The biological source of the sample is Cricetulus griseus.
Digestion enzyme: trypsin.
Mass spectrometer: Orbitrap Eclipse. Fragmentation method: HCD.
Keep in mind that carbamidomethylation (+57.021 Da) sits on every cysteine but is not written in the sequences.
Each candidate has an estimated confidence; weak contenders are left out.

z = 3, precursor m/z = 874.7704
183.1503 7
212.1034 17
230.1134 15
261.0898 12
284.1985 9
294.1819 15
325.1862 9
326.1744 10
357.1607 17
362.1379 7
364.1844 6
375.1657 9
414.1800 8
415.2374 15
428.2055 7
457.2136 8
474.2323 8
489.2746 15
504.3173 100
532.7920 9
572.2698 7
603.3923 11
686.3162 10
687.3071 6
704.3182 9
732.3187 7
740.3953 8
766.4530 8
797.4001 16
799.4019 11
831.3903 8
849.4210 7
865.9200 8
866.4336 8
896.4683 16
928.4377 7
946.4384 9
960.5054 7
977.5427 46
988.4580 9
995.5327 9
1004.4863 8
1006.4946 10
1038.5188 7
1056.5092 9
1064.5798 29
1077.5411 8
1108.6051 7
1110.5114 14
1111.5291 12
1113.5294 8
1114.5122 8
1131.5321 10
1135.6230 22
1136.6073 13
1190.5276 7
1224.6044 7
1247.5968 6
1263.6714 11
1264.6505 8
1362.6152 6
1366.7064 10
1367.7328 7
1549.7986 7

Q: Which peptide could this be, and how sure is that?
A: QTIMETLEQGPMQASPNYVPIFK
Chance of being right: 0.99

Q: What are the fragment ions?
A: 212.1034 -> b2-H2O+, 230.1134 -> b2+, 261.0898 -> int ME, 294.1819 -> y2+, 325.1862 -> b3-H2O+, 326.1744 -> b3-NH3+, 357.1607 -> int PMQ, 362.1379 -> int MET, 375.1657 -> int PNY, 414.1800 -> int QGPM, 457.2136 -> b4-NH3+, 474.2323 -> b4+, 489.2746 -> y8++, 504.3173 -> y4+, 532.7920 -> y9++, 603.3923 -> y5+, 686.3162 -> b6-H2O+, 687.3071 -> b6-NH3+, 704.3182 -> b6+, 766.4530 -> y6+, 799.4019 -> b7-H2O+, 928.4377 -> b8-H2O+, 946.4384 -> b8+, 960.5054 -> y8-NH3+, 977.5427 -> y8+, 1056.5092 -> b9-H2O+, 1064.5798 -> y9+, 1113.5294 -> b10-H2O+, 1114.5122 -> b10-NH3+, 1131.5321 -> b10+, 1135.6230 -> y10+, 1247.5968 -> y22++, 1263.6714 -> y11+

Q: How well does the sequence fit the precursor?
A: Computed m/z 874.7696, giving +0.9 ppm error.

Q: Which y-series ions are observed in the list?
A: y2, y4, y5, y6, y8, y9, y10, y11 and y22.

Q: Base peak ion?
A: It is y4+ at m/z 504.3173: the last 4 residues (PIFK), charge 1+.